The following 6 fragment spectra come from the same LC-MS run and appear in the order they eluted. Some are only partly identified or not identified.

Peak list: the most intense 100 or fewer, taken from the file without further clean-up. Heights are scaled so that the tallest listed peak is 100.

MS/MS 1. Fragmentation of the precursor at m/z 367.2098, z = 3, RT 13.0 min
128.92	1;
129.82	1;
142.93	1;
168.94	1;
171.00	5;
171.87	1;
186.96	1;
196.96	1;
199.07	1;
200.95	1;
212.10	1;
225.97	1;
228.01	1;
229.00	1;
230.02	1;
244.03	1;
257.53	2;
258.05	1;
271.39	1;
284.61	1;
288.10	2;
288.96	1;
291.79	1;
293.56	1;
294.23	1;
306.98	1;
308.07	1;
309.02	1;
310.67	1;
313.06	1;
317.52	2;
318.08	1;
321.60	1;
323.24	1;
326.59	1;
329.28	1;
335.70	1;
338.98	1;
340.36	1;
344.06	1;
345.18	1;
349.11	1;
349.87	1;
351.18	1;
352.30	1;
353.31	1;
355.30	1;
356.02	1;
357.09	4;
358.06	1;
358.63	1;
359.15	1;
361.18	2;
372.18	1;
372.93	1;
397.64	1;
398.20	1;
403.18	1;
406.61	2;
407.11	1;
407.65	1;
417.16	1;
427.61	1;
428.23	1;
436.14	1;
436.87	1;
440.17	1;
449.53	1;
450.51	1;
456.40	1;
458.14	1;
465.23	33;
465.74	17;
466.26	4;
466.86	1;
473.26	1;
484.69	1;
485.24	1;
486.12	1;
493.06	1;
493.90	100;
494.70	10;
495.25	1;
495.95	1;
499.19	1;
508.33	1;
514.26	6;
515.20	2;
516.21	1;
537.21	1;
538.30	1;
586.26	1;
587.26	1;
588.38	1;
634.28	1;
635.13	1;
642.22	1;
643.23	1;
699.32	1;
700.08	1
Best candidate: IGTGNAAVVAAR
How sure: weak, 45%
Identified fragments: 493.90 (y11^2) | 465.23 (y10^2) | 514.26 (b6) | 171.00 (b2) | 257.53 (b6^2)

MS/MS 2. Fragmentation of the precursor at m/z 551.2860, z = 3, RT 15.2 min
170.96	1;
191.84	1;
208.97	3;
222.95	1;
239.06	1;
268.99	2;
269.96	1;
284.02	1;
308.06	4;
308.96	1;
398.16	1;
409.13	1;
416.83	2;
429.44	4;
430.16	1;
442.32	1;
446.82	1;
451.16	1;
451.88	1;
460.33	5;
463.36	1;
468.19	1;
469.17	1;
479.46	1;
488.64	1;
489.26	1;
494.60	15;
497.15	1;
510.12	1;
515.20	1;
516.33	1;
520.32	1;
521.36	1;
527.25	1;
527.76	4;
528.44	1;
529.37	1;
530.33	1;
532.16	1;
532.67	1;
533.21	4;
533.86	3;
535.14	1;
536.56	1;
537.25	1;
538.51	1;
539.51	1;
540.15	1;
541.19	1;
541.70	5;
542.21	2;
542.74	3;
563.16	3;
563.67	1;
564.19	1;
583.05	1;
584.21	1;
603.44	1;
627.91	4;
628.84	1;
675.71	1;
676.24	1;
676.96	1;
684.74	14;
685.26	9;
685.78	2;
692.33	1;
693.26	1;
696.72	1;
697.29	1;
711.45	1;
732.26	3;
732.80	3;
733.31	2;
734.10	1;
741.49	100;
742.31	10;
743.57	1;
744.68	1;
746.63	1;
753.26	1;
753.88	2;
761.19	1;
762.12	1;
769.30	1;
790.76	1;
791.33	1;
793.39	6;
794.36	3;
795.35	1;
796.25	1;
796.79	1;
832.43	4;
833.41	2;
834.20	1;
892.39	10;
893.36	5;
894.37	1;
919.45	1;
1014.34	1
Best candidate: AVLNEAERGEDHALK
How sure: very strong, 99%
Identified fragments: 741.49 (y13^2) | 494.60 (y13^3) | 684.74 (y12^2) | 627.91 (y11^2) | 563.16 (y10^2)

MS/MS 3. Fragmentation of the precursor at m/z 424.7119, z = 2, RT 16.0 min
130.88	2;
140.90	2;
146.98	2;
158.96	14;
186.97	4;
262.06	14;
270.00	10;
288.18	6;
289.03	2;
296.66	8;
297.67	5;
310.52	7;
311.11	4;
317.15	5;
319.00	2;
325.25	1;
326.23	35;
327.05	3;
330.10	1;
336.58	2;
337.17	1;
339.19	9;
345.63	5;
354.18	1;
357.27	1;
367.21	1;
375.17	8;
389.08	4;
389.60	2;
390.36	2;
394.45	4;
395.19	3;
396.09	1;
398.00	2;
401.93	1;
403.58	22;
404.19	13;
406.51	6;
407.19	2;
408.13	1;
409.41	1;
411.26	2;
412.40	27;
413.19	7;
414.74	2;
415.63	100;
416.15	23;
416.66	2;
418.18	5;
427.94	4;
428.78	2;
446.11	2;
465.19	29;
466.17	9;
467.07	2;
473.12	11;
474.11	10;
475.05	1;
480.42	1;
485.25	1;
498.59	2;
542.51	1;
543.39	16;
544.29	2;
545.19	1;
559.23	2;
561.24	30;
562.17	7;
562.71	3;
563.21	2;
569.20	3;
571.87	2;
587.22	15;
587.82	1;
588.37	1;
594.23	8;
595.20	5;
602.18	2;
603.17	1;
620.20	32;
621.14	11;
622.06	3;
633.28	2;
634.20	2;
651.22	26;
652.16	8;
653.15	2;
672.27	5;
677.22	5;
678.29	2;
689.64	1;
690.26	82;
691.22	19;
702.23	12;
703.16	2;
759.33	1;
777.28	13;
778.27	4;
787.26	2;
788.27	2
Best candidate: ASEWLDK
How sure: very strong, 99%
Identified fragments: 415.63 (precursor-H2O^2) | 690.26 (y5) | 561.24 (y4) | 691.22 (y5 isotope) | 587.22 (b5) | 262.06 (y2) | 777.28 (y6) | 702.23 (b6) | 270.00 (b3-H2O) | 375.17 (y3) | 562.17 (y4 isotope) | 288.18 (b3) | 672.27 (y5-H2O) | 345.63 (y5^2) | 778.27 (y6 isotope) | 389.08 (y6^2) | 569.20 (b5-H2O) | 703.16 (b6 isotope) | 446.11 (a4)

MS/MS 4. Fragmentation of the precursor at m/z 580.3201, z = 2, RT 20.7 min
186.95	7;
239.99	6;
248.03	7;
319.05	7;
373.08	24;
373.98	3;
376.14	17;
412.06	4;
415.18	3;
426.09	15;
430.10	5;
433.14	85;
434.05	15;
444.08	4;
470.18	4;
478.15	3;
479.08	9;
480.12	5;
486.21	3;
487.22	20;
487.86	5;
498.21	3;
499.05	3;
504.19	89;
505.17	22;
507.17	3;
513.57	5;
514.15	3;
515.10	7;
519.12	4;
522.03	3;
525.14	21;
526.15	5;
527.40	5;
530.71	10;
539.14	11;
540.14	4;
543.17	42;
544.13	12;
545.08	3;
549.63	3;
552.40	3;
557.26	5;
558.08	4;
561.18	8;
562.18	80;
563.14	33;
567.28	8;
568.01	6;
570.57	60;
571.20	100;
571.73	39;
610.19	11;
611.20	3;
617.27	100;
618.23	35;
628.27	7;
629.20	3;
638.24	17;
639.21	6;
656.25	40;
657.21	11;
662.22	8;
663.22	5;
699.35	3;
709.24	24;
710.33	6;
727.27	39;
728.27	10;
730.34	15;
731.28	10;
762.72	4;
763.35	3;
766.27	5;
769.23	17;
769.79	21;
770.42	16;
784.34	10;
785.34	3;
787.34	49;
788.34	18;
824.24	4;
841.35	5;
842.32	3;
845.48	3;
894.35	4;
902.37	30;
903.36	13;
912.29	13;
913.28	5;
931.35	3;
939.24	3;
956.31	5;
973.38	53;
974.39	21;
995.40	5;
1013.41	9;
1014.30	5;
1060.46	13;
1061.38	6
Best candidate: VSADGLLAGGATK
How sure: very strong, 99%
Identified fragments: 617.27 (y7) | 571.20 (precursor-H2O^2) | 504.19 (y6) | 433.14 (y5) | 973.38 (y11) | 787.34 (y9) | 543.17 (b6) | 656.25 (b7) | 727.27 (b8) | 618.23 (y7 isotope) | 902.37 (y10) | 709.24 (b8-H2O) | 373.08 (b4) | 505.17 (y6 isotope) | 974.39 (y11 isotope) | 525.14 (b6-H2O) | 487.22 (y11^2 or y6-NH3) | 788.34 (y9 isotope) | 376.14 (y4) | 638.24 (b7-H2O) | 730.34 (y8) | 434.05 (y5 isotope) | 912.29 (b11) | 1060.46 (y12) | 903.36 (y10 isotope) | 544.13 (b6 isotope) | 657.21 (b7 isotope) | 728.27 (b8 isotope) | 784.34 (b9) | 530.71 (y12^2) | 731.28 (y8 isotope) | 1013.41 (b12) | 628.27 (a7) | 248.03 (y2) | 186.95 (b2) | 319.05 (y3) | 239.99 (b3-H2O) | 710.33 (b8-H2O isotope) | 1061.38 (y12 isotope) | 639.21 (b7-H2O isotope) | 1014.30 (b12 isotope) | 430.10 (b5) | 913.28 (b11 isotope) | 766.27 (b9-H2O) | 841.35 (b10) | 995.40 (b12-H2O) | 526.15 (b6-H2O isotope) | 894.35 (b11-H2O) | 412.06 (b5-H2O) | 486.21 (y6-H2O) | 785.34 (b9 isotope) | 842.32 (b10 isotope) | 373.98 (b4 isotope) | 699.35 (a8) | 415.18 (y5-H2O)

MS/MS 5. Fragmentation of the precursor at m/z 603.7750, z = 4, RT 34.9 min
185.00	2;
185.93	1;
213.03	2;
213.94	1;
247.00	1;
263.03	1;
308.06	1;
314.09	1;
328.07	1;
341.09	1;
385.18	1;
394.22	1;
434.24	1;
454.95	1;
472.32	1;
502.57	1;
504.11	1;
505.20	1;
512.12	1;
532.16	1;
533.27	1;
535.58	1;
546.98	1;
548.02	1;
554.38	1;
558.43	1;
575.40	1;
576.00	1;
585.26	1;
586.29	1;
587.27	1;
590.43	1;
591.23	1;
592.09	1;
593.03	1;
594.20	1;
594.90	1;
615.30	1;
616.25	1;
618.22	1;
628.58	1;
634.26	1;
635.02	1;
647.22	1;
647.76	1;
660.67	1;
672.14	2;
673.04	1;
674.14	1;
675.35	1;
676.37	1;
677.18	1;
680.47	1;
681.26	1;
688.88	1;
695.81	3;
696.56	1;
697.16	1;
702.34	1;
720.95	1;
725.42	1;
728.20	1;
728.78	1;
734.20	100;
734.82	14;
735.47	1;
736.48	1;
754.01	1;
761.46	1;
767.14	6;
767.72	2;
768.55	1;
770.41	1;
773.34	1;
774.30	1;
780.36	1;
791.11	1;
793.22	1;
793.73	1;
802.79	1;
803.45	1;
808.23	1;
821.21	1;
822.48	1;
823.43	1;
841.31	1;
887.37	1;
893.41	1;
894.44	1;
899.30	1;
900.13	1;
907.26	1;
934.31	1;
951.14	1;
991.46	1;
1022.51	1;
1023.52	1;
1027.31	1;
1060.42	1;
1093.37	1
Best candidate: IQDGEYAKMFISEGATGYPSM[Oxidation]T
How sure: very weak, 30%
Alternative assignments: IQDGEYAKM[Oxidation]FISEGATGYPSMT, very weak, 20%; IQDGEYAKMFISEGATGYP[Oxidation]SMT, very weak, 5%
Identified fragments (first sequence): no assignments

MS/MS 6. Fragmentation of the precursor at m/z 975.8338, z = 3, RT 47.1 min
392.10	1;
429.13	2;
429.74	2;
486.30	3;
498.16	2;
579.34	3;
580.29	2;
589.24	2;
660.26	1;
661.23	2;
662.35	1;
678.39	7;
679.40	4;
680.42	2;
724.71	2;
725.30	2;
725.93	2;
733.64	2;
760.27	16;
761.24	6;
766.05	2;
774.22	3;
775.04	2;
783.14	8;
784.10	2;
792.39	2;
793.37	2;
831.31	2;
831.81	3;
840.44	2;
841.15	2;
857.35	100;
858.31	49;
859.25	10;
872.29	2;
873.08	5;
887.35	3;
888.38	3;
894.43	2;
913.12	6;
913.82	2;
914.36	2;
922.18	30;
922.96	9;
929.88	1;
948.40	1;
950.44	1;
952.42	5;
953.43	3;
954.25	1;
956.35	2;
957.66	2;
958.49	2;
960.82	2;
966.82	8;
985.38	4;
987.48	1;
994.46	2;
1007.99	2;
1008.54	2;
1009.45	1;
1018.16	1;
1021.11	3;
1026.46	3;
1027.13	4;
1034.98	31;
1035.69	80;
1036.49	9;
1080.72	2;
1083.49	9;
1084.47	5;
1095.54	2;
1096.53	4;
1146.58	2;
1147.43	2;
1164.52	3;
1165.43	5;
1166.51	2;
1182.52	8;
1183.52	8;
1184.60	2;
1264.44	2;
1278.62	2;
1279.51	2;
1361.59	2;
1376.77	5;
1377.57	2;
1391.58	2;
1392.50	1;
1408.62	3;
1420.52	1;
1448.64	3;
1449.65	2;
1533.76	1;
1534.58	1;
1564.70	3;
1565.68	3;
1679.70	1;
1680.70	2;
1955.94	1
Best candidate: IPVIGVVDTNSSPEGVDYIIPGNDDAIR
How sure: very strong, 99%
Identified fragments: 857.35 (y8) | 858.31 (y8 isotope) | 1034.98 (b20^2) | 922.18 (b18^2) | 760.27 (y7) | 1083.49 (y10) | 1182.52 (b12) | 678.39 (b7) | 761.24 (y7 isotope) | 952.42 (y9-H2O) | 1084.47 (y10 isotope) | 679.40 (b7 isotope) | 1448.64 (b15-NH3) | 579.34 (b6) | 1565.68 (b16 isotope) | 1564.70 (b16) | 1164.52 (b12-H2O) | 1408.62 (b14) | 894.43 (b9) | 1279.51 (b13) | 793.37 (b8) | 1391.58 (b14-NH3) | 872.29 (y16^2) | 580.29 (b6 isotope) | 1449.65 (b15-NH3 isotope) | 1955.94 (b19) | 1392.50 (b14-NH3 isotope)

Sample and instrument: Sample details: organism: Homo sapiens; material: blood serum; extract: polymeric IgA1 fraction. Digestion: trypsin. Acquisition instrument: LTQ Orbitrap Velos. Fragments were measured at unit resolution, so match them within 0.5 m/z.